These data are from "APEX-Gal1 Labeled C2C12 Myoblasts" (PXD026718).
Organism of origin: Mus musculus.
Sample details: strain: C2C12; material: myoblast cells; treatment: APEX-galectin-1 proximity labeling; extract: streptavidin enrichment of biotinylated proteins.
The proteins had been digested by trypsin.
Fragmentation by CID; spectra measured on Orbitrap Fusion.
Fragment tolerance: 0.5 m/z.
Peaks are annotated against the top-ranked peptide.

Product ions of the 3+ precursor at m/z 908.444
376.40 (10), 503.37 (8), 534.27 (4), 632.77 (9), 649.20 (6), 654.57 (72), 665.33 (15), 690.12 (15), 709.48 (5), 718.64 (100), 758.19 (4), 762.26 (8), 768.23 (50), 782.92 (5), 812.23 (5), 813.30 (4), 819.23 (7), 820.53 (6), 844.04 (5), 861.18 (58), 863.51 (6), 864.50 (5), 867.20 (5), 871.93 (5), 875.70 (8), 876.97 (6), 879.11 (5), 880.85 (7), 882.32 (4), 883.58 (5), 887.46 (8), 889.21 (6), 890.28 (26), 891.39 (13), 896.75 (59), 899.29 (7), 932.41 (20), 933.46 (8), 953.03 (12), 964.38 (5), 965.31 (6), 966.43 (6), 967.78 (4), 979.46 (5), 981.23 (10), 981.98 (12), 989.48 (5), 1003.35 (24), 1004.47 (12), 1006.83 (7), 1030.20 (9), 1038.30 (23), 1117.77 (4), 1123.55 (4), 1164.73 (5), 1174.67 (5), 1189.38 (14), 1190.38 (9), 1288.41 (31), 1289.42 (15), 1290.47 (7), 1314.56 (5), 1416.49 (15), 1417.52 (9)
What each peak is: y13++ (718.64); y11++ (654.57); y16++ (896.75); y15++ (861.18); y14++ (768.23); b12 (1288.41); b10 (1003.35); y19++ (1038.30); b9 (932.41); y12++ (690.12); b12 13C (1289.42); y3 (665.33); b14 (1416.49); b11 (1189.38); b10 13C (1004.47); y17++ (953.03); y18++ (981.98); y1 (376.40); b11 13C (1190.38); b14 13C (1417.52); b22++ (1030.20); b7 (762.26); b9 13C (933.46); b8 (819.23); b6 (649.20); y7 (979.46); b24++ (1174.67); b21-H2O++ (964.38); y9 (1123.55)
Leading candidate: DFDDGVLGLAWVGAPSGSSGGIC(cam)EK(tmt)
Match probability: 0.99
Modifications: carbamidomethylation on C23 and a TMT 6/10/11-plex tag on K25; Backbone bonds with an ion: 13 of 24; Source protein: Disintegrin and metalloproteinase domain-containing protein 10 (Adam10, O35598); Organism: Mus musculus; Order taken from the database: D1-V6, P15-S16, G17-S18, S19-I22, C23-E24